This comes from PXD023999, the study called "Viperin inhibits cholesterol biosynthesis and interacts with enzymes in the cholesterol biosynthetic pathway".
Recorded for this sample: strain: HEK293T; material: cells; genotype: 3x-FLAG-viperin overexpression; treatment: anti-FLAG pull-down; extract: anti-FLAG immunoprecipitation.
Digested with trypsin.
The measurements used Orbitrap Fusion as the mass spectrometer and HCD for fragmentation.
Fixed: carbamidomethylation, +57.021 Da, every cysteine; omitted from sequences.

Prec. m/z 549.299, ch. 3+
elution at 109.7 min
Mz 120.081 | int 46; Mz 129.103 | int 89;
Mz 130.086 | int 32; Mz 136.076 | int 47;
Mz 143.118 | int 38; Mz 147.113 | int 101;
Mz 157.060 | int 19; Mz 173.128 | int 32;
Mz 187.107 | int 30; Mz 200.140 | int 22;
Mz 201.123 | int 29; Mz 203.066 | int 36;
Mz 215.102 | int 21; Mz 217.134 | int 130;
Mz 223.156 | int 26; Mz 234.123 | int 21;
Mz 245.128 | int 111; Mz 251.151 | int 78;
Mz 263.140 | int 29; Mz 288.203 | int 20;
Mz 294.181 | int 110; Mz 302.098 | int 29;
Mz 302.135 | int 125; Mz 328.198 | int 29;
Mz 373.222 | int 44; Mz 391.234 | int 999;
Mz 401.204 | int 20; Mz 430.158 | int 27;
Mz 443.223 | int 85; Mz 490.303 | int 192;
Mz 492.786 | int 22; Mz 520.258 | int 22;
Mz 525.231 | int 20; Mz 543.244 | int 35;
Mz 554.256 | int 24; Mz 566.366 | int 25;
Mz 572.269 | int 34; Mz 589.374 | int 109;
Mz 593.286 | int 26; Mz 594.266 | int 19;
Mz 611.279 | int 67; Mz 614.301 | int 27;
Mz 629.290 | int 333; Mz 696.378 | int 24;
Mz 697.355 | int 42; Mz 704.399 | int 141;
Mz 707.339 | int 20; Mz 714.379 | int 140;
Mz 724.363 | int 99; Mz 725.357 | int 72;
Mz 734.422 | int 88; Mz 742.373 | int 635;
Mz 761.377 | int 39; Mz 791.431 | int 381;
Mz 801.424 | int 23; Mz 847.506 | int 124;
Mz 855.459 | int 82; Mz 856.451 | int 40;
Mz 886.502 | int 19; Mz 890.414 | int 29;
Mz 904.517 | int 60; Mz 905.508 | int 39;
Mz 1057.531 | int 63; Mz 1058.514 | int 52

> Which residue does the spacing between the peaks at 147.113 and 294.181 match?
Subtraction gives 147.068, which matches the residue mass of phenylalanine (F) (147.068).

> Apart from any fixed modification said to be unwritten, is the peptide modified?
Modifications to report: none.

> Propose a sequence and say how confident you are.
KAQDEGLLSDVVPFK - secure, 99%

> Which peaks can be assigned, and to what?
[(120.081, "Imm-F"), (129.103, "y1-H2O+"), (130.086, "y1-NH3+"), (147.113, "y1+"), (173.128, "int(LS-CO)"), (187.107, "int(DV-CO)"), (200.140, "b2+"), (201.123, "int(LS)"), (203.066, "int(SD)"), (215.102, "int(DV)"), (217.134, "int(PF-CO)"), (245.128, "int(PF)"), (294.181, "y2+"), (302.098, "int(DEG)"), (302.135, "int(SDV)"), (328.198, "b3+"), (373.222, "y3-H2O+"), (391.234, "y3+"), (401.204, "int(SDVV)"), (430.158, "int(QDEG)"), (443.223, "b4+"), (490.303, "y4+"), (520.258, "b10-H2O++"), (554.256, "b5-H2O+"), (572.269, "b5+"), (589.374, "y5+"), (611.279, "b6-H2O+"), (629.290, "b6+"), (704.399, "y6+"), (714.379, "a7+"), (724.363, "b7-H2O+"), (742.373, "b7+"), (791.431, "y7+"), (855.459, "b8+"), (886.502, "y8-H2O+"), (904.517, "y8+")]

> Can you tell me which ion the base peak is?
The peak at m/z 391.234 comes from y3+, that is, the last 3 residues (PFK), charge 1+.

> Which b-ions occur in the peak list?
b2, b3, b4, b5, b6, b7 and b8.

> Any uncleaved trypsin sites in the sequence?
The count is 1, after K1.

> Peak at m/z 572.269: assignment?
The ion b5+ accounts for m/z 572.269: the first 5 residues (KAQDE), charge 1+.